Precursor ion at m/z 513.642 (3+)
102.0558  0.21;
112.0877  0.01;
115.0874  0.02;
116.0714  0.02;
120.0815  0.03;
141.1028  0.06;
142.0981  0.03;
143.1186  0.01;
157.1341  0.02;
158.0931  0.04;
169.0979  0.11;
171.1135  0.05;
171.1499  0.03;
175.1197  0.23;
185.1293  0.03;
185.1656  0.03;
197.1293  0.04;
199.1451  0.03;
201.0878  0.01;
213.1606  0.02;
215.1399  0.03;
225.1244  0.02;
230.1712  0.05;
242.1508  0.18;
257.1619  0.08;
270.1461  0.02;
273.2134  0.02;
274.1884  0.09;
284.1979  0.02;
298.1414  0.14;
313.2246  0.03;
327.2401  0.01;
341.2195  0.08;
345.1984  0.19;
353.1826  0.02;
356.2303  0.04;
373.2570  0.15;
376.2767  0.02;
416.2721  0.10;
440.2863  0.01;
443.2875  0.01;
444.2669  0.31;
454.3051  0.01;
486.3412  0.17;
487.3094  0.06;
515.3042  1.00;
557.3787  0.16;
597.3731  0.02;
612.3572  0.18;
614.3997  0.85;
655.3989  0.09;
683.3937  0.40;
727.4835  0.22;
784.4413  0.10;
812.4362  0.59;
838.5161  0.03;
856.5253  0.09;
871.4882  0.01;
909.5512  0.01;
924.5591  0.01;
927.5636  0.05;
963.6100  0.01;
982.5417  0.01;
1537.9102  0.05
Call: (+229.16)-DVAPAELGALVVR, 99%
Modified residues: a TMT 6/10/11-plex tag on the N-terminus; Explained intensity: 93%; Bond coverage: 12 of 12; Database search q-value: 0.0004; From protein: Beta-ketothiolase BktB (bktB, Q0KBP1); Species: Cupriavidus necator; Measured neutral mass: 1537.904 Da; Order not fixed by the main ion series: none
Annotation:
ion	m/z
b3	515.3042
y6	614.3997
b6	812.4362
b5	683.3937
b2	444.2669
y1	175.1197
y7	727.4835
imm. E	102.0558
b1	345.1984
internal LGA	242.1508
b4	612.3572
y4	486.3412
y5	557.3787
y3	373.2570
internal PAE	298.1414
internal AP	169.0979
a2	416.2721
a6	784.4413
y8	856.5253
a5	655.3989
y2	274.1884
y2-NH3	257.1619
internal GALV	341.2195
a3	487.3094
internal AP-CO	141.1028
tag ion	230.1712
internal VA	171.1135
y9	927.5636
y3-NH3	356.2303
y1-NH3	158.0931
y8-H2O	838.5161
internal VV-CO	171.1499
internal VV	199.1451
internal AL	185.1293
internal LV-CO	185.1656
internal LV	213.1606
internal ALV	284.1979
y6-NH3	597.3731
internal AL-CO	157.1341
imm. R-NH3	112.0877
internal AE	201.0878
internal VA-CO	143.1186
b8	982.5417
y9-H2O	909.5512

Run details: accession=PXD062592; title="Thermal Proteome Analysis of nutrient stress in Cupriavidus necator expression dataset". The sample was sourced from Cupriavidus necator H16. Experimental condition: strain: H16; material: cells. Proteins were digested with trypsin. Measured on Q Exactive. Processing: isotope clusters collapsed and converted to charge 1; other peaks left as measured.